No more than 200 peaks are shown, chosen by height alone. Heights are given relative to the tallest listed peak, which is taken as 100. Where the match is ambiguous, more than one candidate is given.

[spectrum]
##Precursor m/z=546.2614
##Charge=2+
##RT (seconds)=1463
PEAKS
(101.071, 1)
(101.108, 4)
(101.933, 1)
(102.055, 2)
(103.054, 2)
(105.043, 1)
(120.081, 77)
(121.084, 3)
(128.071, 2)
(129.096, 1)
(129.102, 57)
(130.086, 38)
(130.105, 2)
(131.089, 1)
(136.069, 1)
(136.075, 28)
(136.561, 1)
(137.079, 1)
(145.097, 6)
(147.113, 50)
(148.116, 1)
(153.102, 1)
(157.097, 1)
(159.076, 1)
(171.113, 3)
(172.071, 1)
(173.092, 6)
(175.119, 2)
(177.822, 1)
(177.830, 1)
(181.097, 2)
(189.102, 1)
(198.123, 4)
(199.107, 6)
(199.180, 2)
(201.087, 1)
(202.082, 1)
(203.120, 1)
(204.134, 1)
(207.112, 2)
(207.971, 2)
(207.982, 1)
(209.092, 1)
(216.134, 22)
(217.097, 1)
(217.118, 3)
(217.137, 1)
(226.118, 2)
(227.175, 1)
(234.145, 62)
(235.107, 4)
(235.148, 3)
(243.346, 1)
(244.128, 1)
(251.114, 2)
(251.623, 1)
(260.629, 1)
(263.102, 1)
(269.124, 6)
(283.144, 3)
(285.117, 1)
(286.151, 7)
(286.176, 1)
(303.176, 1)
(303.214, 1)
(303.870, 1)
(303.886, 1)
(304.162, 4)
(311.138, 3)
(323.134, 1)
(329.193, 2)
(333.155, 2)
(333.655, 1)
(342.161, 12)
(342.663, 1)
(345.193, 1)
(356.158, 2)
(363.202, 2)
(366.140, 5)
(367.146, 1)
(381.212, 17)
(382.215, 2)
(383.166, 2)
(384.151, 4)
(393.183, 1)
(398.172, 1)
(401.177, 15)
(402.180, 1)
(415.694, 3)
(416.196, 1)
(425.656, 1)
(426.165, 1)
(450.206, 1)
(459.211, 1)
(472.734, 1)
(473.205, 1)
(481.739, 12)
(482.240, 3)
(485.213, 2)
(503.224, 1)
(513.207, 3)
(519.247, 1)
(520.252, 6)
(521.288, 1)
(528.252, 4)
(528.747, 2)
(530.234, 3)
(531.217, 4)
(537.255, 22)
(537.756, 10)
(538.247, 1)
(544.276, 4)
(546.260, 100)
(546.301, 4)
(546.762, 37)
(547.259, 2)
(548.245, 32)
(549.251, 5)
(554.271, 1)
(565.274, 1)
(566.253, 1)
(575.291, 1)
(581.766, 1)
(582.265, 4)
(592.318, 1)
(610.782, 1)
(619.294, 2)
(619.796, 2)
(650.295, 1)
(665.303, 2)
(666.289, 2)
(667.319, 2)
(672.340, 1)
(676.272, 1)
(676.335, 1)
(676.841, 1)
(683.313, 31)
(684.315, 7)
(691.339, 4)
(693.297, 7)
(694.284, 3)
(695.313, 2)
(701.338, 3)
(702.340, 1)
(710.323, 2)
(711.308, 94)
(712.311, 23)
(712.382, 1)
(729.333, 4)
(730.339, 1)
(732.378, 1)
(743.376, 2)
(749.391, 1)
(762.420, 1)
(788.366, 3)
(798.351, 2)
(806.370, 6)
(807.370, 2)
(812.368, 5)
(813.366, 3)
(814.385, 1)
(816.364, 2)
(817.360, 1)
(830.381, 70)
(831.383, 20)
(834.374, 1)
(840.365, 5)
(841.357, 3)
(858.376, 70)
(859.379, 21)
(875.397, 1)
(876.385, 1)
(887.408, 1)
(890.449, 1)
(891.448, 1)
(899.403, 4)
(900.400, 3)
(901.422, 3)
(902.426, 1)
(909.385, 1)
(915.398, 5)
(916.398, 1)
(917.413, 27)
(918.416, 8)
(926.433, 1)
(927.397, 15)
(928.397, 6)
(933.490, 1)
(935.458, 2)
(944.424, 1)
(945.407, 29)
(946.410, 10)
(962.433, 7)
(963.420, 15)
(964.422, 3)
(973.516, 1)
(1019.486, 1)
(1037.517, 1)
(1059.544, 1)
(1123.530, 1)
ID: ERDFYFSK
Posterior probability: 0.99
Precursor mass error: -0.1 ppm | Explained intensity: 84% | Bond coverage: 7 of 7 | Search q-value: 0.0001 | Taxon: Homo sapiens | Measured neutral mass: 1090.508 Da
Peak labels: 101.108 immonium K, 102.055 a1, 120.081 immonium F, 121.084 immonium F iso1, 129.102 y1-H2O, 130.086 y1-NH3, 130.105 y1-H2O iso1, 131.089 y1-NH3 iso1, 136.075 immonium Y, 137.079 immonium Y iso1, 147.113 y1, 148.116 y1 iso1, 207.112 FS-CO internal, 216.134 y2-H2O, 217.097 FS-H2O internal, 217.118 y2-NH3, 217.137 y2-H2O iso1, 234.145 y2, 235.107 FS internal, 235.148 y2 iso1, 263.102 DF internal, 269.124 b2-NH3, 283.144 FY-CO internal, 286.151 b2, 311.138 FY internal, 356.158 b5++, 363.202 y3-H2O, 381.212 y3, 382.215 y3 iso1, 383.166 b3-H2O, 384.151 b3-NH3, 398.172 YFS internal, 401.177 b3, 402.180 b3 iso1, 426.165 DFY internal, 472.734 y7-H2O++, 473.205 b7++, 481.739 y7++, 482.240 y7++ iso1, 520.252 a4, 530.234 b4-H2O, 531.217 b4-NH3, 537.255 p-H2O++, 537.756 p-H2O++ iso1, 544.276 y4, 546.260 p++, 546.762 p++ iso1, 547.259 p++ iso2, 548.245 b4, 549.251 b4 iso1, 582.265 RDFY internal, 683.313 a5, 684.315 a5 iso1, 691.339 y5, 693.297 b5-H2O, 694.284 b5-NH3, 711.308 b5, 712.311 b5 iso1, 788.366 y6-H2O, 806.370 y6, 807.370 y6 iso1, 830.381 a6, 831.383 a6 iso1, 840.365 b6-H2O, 841.357 b6-NH3, 858.376 b6, 859.379 b6 iso1, 917.413 a7, 918.416 a7 iso1, 927.397 b7-H2O, 928.397 b7-H2O iso1, 945.407 b7, 946.410 b7 iso1
Probable co-eluting peptide: TALINSTGEEVAM[Oxidation]RK, 3+, precursor 545.95. Ions: 173.092 b2, 286.176 b3, 303.214 y2, 521.288 y4, 749.391 y6, 935.458 y8

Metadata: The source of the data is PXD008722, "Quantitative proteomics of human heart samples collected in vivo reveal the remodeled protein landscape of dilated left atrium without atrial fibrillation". Taxonomy: Homo sapiens. Cleavage enzyme: trypsin. Instrument: Q Exactive, HCD.